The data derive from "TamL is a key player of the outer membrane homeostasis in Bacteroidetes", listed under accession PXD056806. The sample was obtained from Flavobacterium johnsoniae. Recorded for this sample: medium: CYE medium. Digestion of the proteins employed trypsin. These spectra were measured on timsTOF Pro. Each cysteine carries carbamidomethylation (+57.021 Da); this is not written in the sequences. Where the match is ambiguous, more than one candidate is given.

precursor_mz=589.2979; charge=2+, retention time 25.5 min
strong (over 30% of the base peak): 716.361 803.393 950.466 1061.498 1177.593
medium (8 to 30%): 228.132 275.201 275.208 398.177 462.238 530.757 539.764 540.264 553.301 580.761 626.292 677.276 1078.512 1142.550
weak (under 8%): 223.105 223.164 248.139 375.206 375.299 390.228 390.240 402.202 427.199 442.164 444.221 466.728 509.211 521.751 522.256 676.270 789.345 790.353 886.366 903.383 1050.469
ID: VQFSYYDKK
Match probability: 99%
Other contenders: none found
Mods: none | Theoretical neutral mass: 1176.5815 Da | Explained intensity: 75% | Specificity: one end was not made by the enzyme | Order not shown by the fragments: none
Fragment ions:
228.132 b2
275.208 y2
375.206 b3
390.240 y3
402.202 y6^2+
442.164 internal YYD
444.221 b4-18
462.238 b4
466.728 y7-18^2+
530.757 y8-18^2+
539.764 y8^2+
540.264 y8^2+ iso1
553.301 y4
716.361 y5
803.393 y6
886.366 b7-17
903.383 b7
950.466 y7
1061.498 y8-17
1078.512 y8
1177.593 parent